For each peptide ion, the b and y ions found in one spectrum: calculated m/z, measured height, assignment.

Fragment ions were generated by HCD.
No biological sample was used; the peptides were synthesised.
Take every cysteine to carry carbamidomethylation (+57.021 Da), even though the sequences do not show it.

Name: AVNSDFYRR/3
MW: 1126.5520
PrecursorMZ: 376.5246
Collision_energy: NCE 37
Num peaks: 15
166.114 1 y2²⁺
171.113 14 b2
175.119 70 y1
247.645 6 y3²⁺
321.180 100 y4²⁺
331.220 3 y2
378.693 7 y5²⁺
422.209 17 y6²⁺
479.230 27 y7²⁺
494.283 3 y3
528.765 3 y8²⁺
641.352 2 y4
756.379 2 y5
843.411 1 y6
957.454 1 y7

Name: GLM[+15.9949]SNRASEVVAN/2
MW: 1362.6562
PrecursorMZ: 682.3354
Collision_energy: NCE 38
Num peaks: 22
133.061 98 y1
171.113 25 b2
204.098 64 y2
303.166 6 y3
318.148 8 b3
338.166 1 b6²⁺
373.684 3 b7²⁺
402.235 1 y4
405.180 2 b4
417.200 3 b8²⁺
481.722 13 b9²⁺
531.256 5 b10²⁺
618.309 1 y6
675.324 7 b6
746.361 6 b7
833.393 7 b8
959.490 1 y9
962.436 100 b9
1046.522 4 y10
1061.504 49 b10
1160.573 10 b11
1231.610 3 b12

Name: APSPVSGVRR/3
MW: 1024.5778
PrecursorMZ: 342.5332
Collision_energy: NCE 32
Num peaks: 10
169.097 13 b2
175.119 91 y1
287.675 12 y5²⁺
337.209 18 y6²⁺
385.735 100 y7²⁺
429.251 72 y8²⁺
477.778 8 y9²⁺
574.342 24 y5
673.410 13 y6
770.463 4 y7

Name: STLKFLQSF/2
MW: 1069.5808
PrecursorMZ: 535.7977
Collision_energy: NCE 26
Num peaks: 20
166.086 60 y1
189.087 28 b2
253.118 100 y2
302.171 2 b3
345.713 1 b6²⁺
381.177 11 y3
409.742 13 b7²⁺
430.266 6 b4
441.758 2 y7²⁺
453.258 10 b8²⁺
492.282 1 y8²⁺
494.261 2 y4
577.334 10 b5
641.329 4 y5
690.419 28 b6
769.424 16 y6
818.477 53 b7
882.508 27 y7
905.509 20 b8
983.556 1 y8